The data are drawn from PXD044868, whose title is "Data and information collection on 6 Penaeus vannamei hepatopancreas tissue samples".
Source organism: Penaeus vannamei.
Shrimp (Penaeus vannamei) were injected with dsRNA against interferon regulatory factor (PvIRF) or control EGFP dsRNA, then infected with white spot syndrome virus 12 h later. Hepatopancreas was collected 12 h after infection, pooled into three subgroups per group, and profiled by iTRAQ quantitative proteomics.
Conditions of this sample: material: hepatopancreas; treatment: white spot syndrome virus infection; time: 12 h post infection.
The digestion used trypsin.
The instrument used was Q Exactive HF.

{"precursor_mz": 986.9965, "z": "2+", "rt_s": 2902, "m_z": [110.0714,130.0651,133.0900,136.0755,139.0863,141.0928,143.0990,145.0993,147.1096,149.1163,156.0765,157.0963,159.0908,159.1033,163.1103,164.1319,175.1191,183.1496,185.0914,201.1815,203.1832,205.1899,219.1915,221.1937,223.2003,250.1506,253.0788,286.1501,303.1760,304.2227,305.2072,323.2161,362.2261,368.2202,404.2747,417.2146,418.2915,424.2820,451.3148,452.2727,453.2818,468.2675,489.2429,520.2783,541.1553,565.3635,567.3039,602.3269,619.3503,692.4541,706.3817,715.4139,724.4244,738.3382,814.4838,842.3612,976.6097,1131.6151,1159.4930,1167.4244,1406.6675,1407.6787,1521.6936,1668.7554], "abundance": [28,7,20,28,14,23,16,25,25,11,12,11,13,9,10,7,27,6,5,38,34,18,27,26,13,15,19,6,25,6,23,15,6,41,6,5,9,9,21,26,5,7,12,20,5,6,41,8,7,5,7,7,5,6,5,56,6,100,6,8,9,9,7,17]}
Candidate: [iTRAQ8plex]-FDC[Carbamidomethyl]DPGYVLLGEQR (confidence 0.99)
Elemental formula: C80[13C]7H133N22[15N]O27S; Explained intensity: 37%; Bonds covered: 9 of 13; Taxon: Penaeus vannamei; Observed mass: 1971.978 Da; Residues whose order the peaks leave open: C3-D4, P5-Y7, G11-E12
Peak assignments: {"y10": 1131.6151, "b4": 842.3612, "b2": 567.3039, "imm. Y": 136.0755, "y1": 175.1191, "b1": 452.2727, "y2": 303.1760, "y4": 489.2429, "a1": 424.2820, "y12 M+1": 1407.6787, "y12": 1406.6675, "y5": 602.3269, "y6": 715.4139, "y13": 1521.6936, "b7": 1159.4930, "y2-NH3": 286.1501, "internal PGYV": 417.2146, "y7": 814.4838}